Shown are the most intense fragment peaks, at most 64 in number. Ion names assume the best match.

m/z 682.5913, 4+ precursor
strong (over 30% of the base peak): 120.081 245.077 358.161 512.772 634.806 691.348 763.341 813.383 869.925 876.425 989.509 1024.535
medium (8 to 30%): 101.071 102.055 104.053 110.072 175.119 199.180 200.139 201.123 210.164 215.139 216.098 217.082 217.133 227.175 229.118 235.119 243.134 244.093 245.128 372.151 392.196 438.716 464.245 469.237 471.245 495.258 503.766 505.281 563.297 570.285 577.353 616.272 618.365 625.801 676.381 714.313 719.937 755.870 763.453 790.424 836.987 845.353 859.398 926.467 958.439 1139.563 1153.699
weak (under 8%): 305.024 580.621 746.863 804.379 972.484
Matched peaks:
* 175.119 = y1+ +R
* 563.297 = y5+
* 676.381 = y6+ +L
* 790.424 = y7+ +N
* 464.245 = y8++ +H
* 1024.535 = y9+ +P
* 512.772 = y9++
* 1139.563 = y10+ +D
* 570.285 = y10++
* 634.806 = y11++ +E
* 691.348 = y12++ +L
* 755.870 = y13++ +E
* 813.383 = y14++ +D
* 869.925 = y15++ +L
* 926.467 = y16++ +I
* 244.093 = b2+ +NE
* 372.151 = b3+ +Q
* 616.272 = b5+ +PF
* 763.341 = b6+ +F
* 876.425 = b7+ +L
* 989.509 = b8+ +I
* 245.128 = y4-NH3++
* 503.766 = y9-H2O++
* 625.801 = y11-H2O++
* 746.863 = y13-H2O++
* 804.379 = y14-H2O++
* 859.398 = b7-NH3+
* 972.484 = b8-NH3+
* 216.098 = a2+
* 199.180 = int(LI-CO)
* 201.123 = int(SI)
* 215.139 = int(EL-CO)
* 217.082 = int(DE-CO)
* 227.175 = int(LI)
* 229.118 = int(LD)
* 235.119 = int(PH)
* 243.134 = int(EL)
* 245.077 = int(DE)
* 358.161 = int(LDE)
* 392.196 = int(PFF)
* 471.245 = int(ILDE)
* 505.281 = int(PFFL)
* 618.365 = int(PFFLI)
* 101.071 = immonium Q
* 102.055 = immonium E
* 104.053 = immonium M
* 110.072 = immonium H
* 120.081 = immonium F
Top hit: NEQPFFLILDELEDPHNLGSIMR 0.99
Modifications: none
Chemical formula: C122H187N31O38S
Mass error: -0.5 ppm
Share of listed intensity explained: 86%
Taxon: Bacillus subtilis
Stretches of unproven order: N1-E2, P4-F5, G19-M22

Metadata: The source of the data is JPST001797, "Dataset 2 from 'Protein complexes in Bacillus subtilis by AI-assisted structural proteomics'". Derived from Bacillus subtilis subsp. subtilis str. 168. Sample conditions: strain: 168; material: cell debris (insoluble fraction); treatment: in-cell crosslinking with DSSO; fraction: SCX 3, SEC 7. Protein digestion was performed with trypsin. Analysis was carried out on Q Exactive HF.